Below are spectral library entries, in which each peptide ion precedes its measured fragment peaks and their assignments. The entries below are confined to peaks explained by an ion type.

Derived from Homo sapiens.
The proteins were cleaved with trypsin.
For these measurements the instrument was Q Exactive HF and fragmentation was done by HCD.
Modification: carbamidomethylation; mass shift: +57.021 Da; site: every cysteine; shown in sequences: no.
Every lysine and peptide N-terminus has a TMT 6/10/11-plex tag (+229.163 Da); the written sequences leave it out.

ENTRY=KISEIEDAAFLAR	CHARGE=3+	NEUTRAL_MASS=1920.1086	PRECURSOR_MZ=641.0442
1334.6971,13 = y12
1273.7395,5 = b7
1221.6135,14 = y11
1134.5790,5 = y10
1005.5363,9 = y9
916.5871,5 = b4
892.4529,15 = y8
763.4094,15 = y7
708.4112,30 = b9 2+
672.8925,60 = b8 2+
648.3829,67 = y6
637.3740,100 = b7 2+
628.3704,6 = b7-H2O 2+
587.4297,8 = b1
579.8605,9 = b6 2+
577.3459,7 = y5
515.3395,16 = b5 2+
506.3096,9 = y4
489.2824,5 = y4-NH3
458.7967,33 = b4 2+
394.2761,17 = b3 2+
350.7597,10 = b2 2+
342.2130,7 = y3-NH3
294.2178,21 = b1 2+
290.1499,5 = int AAF
258.1086,13 = int DAA
246.1563,9 = y2
230.1703,64 = cleaved tag
229.1295,13 = y2-NH3
187.0715,4 = int DA
185.1284,6 = int LA
175.1191,71 = y1
158.0926,15 = y1-NH3
157.1084,5 = y1-H2O
120.0810,54 = imm F
112.0873,6 = imm R-NH3
$$$$
Estimated probability: 0.99